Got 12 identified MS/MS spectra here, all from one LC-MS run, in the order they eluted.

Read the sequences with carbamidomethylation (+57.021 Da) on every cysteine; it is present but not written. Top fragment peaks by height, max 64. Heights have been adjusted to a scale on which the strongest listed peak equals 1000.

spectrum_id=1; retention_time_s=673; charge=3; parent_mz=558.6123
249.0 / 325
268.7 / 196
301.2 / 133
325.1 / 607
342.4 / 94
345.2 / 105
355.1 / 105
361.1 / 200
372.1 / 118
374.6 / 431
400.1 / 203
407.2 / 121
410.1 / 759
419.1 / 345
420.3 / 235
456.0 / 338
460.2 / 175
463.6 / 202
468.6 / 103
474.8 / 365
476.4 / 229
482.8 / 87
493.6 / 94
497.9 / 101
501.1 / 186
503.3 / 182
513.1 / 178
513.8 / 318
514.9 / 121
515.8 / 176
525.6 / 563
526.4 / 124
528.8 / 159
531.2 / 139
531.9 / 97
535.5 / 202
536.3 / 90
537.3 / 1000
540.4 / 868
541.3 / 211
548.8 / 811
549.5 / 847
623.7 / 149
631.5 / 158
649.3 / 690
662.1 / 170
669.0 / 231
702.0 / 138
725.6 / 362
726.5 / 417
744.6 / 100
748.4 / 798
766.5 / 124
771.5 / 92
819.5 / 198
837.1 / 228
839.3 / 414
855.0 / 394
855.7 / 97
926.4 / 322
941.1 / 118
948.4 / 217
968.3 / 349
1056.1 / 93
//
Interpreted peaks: 669.0 (y6), 726.5 (y7 +G), 926.4 (y9 +AE), 463.6 (y9^2), 513.1 (y10^2 +V), 407.2 (b3 +RLH), 268.7 (b4^2 +E), 649.3 (b5 +I), 325.1 (b5^2), 748.4 (b6 +V), 374.6 (b6^2), 819.5 (b7 +A), 410.1 (b7^2), 948.4 (b8 +E), 474.8 (b8^2), 503.3 (b9^2 +G), 531.9 (b10^2 +G)
Candidates, best first:
1. RLHEIVAEGGM[+15.9949]THHA (confidence 0.99)
Modifications: oxidation on M11
Error: +2.8 ppm
Source protein: V-type ATP synthase alpha chain (atpA, A0A2T5IRF4)

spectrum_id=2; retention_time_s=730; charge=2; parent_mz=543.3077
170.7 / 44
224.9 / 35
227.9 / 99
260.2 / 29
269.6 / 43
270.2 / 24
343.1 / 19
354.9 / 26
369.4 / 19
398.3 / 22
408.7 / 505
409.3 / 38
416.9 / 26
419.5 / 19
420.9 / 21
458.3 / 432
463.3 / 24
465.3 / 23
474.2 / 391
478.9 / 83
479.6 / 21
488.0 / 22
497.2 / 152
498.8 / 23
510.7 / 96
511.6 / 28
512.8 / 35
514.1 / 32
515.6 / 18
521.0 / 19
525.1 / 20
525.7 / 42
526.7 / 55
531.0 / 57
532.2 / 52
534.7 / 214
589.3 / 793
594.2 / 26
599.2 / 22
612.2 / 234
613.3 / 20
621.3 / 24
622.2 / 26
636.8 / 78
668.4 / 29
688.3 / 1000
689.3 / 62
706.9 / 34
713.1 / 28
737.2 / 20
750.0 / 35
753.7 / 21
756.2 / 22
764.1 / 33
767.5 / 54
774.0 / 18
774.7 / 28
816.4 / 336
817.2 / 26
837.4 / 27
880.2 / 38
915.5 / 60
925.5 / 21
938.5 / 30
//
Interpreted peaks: 474.2 (y4), 589.3 (y5 +D), 688.3 (y6 +V), 816.4 (y7 +K), 408.7 (y7^2), 915.5 (y8 +V), 458.3 (y8^2), 270.2 (b3 +GLV), 398.3 (b4 +K), 497.2 (b5 +V), 612.2 (b6 +D), 837.4 (b8-NH3), 613.3 (b6+i), 689.3 (y6+i)
Candidates, best first:
1. GLVKVDNQGR (confidence 0.99)
Modifications: none
Error: +1.8 ppm
Source protein: Dihydrolipoyl dehydrogenase (C8U37_101220, A0A2T5IRC5)

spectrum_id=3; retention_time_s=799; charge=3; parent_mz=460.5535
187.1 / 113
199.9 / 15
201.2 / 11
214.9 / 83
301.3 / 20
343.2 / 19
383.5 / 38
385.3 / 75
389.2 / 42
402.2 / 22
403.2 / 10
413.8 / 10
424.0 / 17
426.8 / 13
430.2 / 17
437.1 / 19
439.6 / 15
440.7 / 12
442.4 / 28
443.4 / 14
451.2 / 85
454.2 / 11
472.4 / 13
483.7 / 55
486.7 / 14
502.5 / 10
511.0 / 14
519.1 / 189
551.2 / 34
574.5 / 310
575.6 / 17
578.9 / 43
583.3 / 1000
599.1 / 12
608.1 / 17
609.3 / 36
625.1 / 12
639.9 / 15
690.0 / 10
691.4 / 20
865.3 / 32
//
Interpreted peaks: 402.2 (y7^2), 483.7 (y8^2 +Y), 519.1 (y9^2 +A), 583.3 (y10^2 +Q), 214.9 (b2 +TL), 187.1 (a2 or y2-NH3)
Candidates, best first:
1. TLQAYM[+15.9949]M[+15.9949]AHPGK (confidence 0.98)
Modifications: oxidation on M6 and oxidation on M7
Error: +1.0 ppm
Source protein: 1,4-alpha-glucan branching enzyme GlgB (glgB, A0A2T5IN37)

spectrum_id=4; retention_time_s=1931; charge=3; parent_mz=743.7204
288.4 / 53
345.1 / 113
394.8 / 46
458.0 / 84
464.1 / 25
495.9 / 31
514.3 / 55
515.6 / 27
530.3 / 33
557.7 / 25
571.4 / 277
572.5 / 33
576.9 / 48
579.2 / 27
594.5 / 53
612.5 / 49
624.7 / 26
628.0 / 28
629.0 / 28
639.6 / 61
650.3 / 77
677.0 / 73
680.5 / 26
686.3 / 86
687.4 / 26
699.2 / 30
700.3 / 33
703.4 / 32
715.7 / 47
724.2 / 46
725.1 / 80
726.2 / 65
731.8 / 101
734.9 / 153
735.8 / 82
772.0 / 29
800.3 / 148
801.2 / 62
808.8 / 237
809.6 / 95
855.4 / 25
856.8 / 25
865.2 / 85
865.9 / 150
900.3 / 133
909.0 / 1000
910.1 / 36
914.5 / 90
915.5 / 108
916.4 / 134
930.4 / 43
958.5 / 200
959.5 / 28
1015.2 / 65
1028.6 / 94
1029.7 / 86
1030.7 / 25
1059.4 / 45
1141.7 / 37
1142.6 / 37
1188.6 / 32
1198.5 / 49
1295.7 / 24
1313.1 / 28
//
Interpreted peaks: 930.4 (y8), 1188.6 (y10 +EE), 808.8 (y14^2), 865.9 (y15^2 +L), 909.0 (y16^2 +S), 958.5 (y17^2 +V), 1015.2 (y18^2 +L), 900.3 (y16-H2O^2 or y16-NH3^2)
Candidates, best first:
1. EALVSLEGNQEENTKALLDR (confidence 0.90)
Modifications: none
Error: +4.9 ppm
Source protein: Ferrous iron transport protein B (C8U37_10876, A0A2T5IL21)

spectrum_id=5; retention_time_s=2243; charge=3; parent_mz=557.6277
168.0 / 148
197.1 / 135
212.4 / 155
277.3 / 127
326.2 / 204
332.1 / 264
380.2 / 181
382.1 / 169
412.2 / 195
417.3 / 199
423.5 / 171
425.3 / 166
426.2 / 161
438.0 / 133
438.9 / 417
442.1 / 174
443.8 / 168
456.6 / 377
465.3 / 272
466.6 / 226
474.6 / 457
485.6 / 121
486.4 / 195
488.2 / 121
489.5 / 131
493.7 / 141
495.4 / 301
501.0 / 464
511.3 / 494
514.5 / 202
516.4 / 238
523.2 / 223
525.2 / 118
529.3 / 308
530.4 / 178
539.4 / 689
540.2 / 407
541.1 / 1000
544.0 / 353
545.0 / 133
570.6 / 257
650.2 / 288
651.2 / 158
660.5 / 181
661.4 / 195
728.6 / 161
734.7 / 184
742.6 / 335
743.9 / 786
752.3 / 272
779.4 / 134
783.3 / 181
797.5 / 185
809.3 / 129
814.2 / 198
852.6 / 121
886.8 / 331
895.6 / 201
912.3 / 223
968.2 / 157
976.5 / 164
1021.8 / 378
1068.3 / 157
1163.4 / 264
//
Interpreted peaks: 650.2 (y5), 912.3 (y7 +DF), 456.6 (y7^2), 1068.3 (y9 +GV), 380.2 (b7^2), 438.0 (b8^2 +D), 511.3 (b9^2 +F), 412.2 (a4), 651.2 (y5+i)
Candidates, best first:
1. RVALYGVDFLM[+15.9949]QDK (confidence 0.90)
Modifications: oxidation on M11
Error: +6.9 ppm
Source protein: Formate acetyltransferase (C8U37_10827, A0A2T5IKY9)

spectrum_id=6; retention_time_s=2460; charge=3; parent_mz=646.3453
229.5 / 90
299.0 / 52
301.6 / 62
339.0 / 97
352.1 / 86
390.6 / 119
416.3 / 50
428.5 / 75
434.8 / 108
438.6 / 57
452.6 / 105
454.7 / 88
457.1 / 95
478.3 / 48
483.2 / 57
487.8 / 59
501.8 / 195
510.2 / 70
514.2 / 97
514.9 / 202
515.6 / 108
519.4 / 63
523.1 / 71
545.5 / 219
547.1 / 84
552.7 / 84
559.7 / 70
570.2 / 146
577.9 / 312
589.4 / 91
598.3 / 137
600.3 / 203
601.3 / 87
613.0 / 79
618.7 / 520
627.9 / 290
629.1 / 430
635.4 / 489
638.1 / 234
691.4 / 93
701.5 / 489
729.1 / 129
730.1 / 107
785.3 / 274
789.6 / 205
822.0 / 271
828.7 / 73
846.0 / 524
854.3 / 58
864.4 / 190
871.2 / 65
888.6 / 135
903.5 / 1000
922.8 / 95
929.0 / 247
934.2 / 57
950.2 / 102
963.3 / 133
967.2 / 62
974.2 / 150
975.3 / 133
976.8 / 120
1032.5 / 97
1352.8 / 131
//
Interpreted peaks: 301.6 (y5^2), 701.5 (y6 +V), 864.4 (y7 +Y), 452.6 (b7^2), 487.8 (b8^2 +A), 618.7 (b10^2 +VY), 789.6 (b13^2 +VKN), 846.0 (b14^2 +L), 457.1 (y4-NH3), 514.2 (b4-NH3), 903.5 (b15^2 or b7)
Candidates, best first:
1. RNFIEENAVYVKNLDI (confidence 0.90)
Modifications: none
Error: +4.5 ppm
Source protein: DNA gyrase subunit B (gyrB, A0A2T5IIJ3)

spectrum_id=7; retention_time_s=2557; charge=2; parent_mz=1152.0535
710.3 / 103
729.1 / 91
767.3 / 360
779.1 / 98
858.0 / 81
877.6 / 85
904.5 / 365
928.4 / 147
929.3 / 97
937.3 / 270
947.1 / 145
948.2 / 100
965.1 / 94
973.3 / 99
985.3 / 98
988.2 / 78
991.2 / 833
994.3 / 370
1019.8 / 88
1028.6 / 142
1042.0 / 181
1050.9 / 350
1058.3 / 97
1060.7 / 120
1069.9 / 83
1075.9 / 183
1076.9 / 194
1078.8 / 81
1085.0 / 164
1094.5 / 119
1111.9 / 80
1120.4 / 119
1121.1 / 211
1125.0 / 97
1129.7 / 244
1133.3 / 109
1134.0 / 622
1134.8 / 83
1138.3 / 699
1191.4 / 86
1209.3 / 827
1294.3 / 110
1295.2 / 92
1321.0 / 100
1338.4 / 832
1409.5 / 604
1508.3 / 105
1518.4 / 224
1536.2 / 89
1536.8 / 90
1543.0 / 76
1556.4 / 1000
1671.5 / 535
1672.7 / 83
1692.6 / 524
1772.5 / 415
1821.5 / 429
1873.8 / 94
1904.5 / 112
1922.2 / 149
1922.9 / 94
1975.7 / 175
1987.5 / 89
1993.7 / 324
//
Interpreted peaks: 710.3 (y6), 767.3 (y7 +G), 991.2 (y9 +SH), 1138.3 (y10 +F), 1209.3 (y11 +A), 1338.4 (y12 +E), 1409.5 (y13 +A), 1556.4 (y14 +F), 1671.5 (y15 +D), 1772.5 (y16 +T), 1873.8 (y17 +T), 1987.5 (y18 +N), 994.3 (y18^2), 1050.9 (y19^2 +L), 965.1 (b9), 1094.5 (b10 +E), 1692.6 (b16), 1821.5 (b17 +E), 1922.9 (b18 +T), 1993.7 (b19 +A), 1078.8 (b20^2 +Y), 973.3 (y9-H2O), 1120.4 (y10-H2O), 1191.4 (y11-H2O), 729.1 (b7-H2O), 947.1 (b9-H2O), 1294.3 (b12-H2O), 1518.4 (b14-H2O), 1904.5 (b18-H2O), 1975.7 (b19-H2O), 988.2 (b19-H2O^2), 937.3 (y17^2 or a9), 1295.2 (b12-H2O+i)
Candidates, best first:
1. TTLNTTDFAEAFSHGVETAYK (confidence 0.99)
Modifications: none
Error: +7.4 ppm
Source protein: DhaL domain-containing protein (C8U37_12628, A0A2T5IAE7)

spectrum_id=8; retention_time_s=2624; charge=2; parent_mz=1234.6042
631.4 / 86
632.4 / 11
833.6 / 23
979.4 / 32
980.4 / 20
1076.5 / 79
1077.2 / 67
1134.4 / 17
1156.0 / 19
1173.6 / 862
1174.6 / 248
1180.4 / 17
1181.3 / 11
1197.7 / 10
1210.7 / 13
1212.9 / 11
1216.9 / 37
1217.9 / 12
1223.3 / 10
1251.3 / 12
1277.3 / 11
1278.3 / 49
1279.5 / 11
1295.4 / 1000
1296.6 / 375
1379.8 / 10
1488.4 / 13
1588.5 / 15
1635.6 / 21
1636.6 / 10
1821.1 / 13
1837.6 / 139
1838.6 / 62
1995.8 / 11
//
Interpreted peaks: 631.4 (y5), 833.6 (y7 +SD), 1076.5 (y9 +NE), 1173.6 (y10 +P), 1295.4 (b12), 1635.6 (b15 +PNE), 1837.6 (b17 +SD), 1278.3 (b12-NH3), 632.4 (y5+i), 1174.6 (y10+i), 1296.6 (b12+i), 1636.6 (b15+i), 1838.6 (b17+i)
Candidates, best first:
1. SNDRGFGFVTVDPNESDLFVPR (confidence 0.90)
Modifications: none
Error: +6.9 ppm
Source protein: Ribonuclease R (rnr, A0A2T5IN73)

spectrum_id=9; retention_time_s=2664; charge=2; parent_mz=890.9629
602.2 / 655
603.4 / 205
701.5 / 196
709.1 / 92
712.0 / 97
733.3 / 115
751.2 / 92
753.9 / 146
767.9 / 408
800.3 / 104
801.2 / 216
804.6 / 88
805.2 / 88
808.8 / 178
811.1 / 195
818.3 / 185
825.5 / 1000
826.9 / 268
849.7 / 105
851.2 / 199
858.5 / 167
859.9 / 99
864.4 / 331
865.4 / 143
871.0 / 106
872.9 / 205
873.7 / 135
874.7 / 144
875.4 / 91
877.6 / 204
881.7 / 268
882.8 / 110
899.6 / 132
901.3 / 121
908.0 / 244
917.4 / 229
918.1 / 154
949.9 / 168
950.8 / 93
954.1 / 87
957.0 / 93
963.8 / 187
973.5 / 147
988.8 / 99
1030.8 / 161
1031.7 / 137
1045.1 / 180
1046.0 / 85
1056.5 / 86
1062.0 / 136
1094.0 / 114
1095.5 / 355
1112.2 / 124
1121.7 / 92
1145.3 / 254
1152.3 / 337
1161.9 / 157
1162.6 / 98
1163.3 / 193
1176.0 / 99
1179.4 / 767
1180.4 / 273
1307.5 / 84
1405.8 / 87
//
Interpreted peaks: 602.2 (y5), 701.5 (y6 +V), 864.4 (y7 +Y), 818.3 (b7), 917.4 (b8 +V), 1179.4 (b10 +YV), 1307.5 (b11 +K), 767.9 (b13^2 +NL), 825.5 (b14^2 +D), 800.3 (b7-H2O), 801.2 (b7-NH3), 865.4 (y7+i), 1180.4 (b10+i)
Candidates, best first:
1. NFIEENAVYVKNLDI (confidence 0.99)
Modifications: none
Error: +3.9 ppm
Source protein: DNA gyrase subunit B (gyrB, A0A2T5IIJ3)

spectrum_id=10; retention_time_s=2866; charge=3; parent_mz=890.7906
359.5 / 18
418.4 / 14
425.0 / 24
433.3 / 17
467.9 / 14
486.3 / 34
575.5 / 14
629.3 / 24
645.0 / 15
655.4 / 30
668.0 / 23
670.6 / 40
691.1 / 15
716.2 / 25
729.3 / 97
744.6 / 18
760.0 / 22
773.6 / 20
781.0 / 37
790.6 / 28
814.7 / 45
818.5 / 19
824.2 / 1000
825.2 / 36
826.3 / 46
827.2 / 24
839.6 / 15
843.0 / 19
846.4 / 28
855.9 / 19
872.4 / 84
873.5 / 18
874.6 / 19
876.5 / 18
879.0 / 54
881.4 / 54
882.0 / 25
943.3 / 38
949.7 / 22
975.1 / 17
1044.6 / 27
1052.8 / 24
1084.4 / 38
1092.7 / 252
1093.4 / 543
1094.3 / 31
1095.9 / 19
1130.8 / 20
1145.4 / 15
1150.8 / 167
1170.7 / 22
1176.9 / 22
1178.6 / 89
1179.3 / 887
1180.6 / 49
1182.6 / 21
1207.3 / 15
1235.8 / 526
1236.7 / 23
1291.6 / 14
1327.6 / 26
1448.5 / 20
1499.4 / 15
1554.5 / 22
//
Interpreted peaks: 1327.6 (y12), 879.0 (y16^2), 1044.6 (y19^2 +TET), 1093.4 (y20^2 +P), 729.3 (y20^3), 1150.8 (y21^2 +D), 1179.3 (y22^2 +G), 1235.8 (y23^2 +I), 824.2 (y23^3), 486.3 (b5), 655.4 (y12-H2O^2)
Candidates, best first:
1. SLIGDPTETAMVQYGLEKGFDLSAK (confidence 0.90)
Modifications: none
Error: +9.0 ppm
Source protein: P-type Ca(2+) transporter (C8U37_10563, A0A2T5IMW7)

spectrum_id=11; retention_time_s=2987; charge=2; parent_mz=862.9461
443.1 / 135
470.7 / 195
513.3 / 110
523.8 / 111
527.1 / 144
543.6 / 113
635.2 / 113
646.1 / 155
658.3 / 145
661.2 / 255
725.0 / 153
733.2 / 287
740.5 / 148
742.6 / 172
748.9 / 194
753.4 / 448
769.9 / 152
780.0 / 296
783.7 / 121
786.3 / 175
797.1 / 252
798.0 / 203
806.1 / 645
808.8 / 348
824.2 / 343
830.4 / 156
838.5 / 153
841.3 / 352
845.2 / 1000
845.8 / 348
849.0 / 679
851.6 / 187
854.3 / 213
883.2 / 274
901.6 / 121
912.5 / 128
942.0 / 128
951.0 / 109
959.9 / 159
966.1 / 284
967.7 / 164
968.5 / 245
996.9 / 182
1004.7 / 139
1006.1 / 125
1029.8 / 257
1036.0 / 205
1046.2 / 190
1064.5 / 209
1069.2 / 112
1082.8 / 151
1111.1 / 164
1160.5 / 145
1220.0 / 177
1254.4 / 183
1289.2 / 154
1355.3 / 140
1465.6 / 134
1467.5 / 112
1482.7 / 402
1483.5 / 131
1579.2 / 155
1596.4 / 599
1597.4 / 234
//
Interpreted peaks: 661.2 (y6), 824.2 (y7 +Y), 1482.7 (y13), 443.1 (b4), 1064.5 (b9), 1465.6 (y13-NH3), 883.2 (b8-H2O), 1483.5 (y13+i)
Candidates, best first:
1. EILSLMDVYLADNTK (confidence 0.90)
Modifications: none
Error: +4.3 ppm
Source protein: Polyphosphate kinase (ppk, A0A2T5IBN3)

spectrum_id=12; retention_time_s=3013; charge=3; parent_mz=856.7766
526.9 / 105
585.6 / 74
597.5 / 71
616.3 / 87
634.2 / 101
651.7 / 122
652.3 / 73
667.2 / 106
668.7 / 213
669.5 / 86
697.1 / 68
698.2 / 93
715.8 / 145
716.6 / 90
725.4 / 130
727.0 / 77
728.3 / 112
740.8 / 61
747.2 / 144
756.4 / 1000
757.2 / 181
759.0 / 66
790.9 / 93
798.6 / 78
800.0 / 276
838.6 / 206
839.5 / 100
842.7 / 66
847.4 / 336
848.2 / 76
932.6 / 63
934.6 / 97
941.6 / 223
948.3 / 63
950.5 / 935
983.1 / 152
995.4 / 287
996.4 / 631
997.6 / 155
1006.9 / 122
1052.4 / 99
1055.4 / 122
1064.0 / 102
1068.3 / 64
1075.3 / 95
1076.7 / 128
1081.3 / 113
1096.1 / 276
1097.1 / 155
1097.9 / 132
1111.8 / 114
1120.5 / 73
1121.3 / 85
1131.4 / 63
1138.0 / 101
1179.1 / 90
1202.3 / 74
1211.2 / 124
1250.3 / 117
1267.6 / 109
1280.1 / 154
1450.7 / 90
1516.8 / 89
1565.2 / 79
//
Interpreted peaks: 725.4 (y6), 1052.4 (y9 +PTE), 526.9 (y9^2), 1267.6 (y11 +TN), 715.8 (y12^2 +Y), 950.5 (y17^2), 1006.9 (y18^2 +I), 1064.0 (y19^2 +N), 651.7 (b13^2), 1516.8 (b15 +TN), 759.0 (b15^2), 996.4 (b19^2), 1138.0 (b22^2 +GNL), 941.6 (y17-H2O^2), 652.3 (b7-NH3), 798.6 (b16-H2O^2)
Candidates, best first:
1. GATVINIPDTVGYTNPTEFGNLFK (confidence 0.90)
Modifications: none
Error: +6.7 ppm
Source protein: 2-isopropylmalate synthase (leuA, A0A2T5IAV5)

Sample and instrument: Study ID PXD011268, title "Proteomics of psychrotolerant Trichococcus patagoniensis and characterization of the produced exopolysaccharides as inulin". Sample from Trichococcus patagoniensis. Recorded for this sample: strain: DSM 18806T; material: cells; treatment: growth at 0 °C; extract: French press lysate, in-gel tryptic digest; fraction: gel slice b. Digestion was done with trypsin. Run on LTQ Orbitrap, fragmented with CID. Fragment m/z values are accurate only to about 0.5.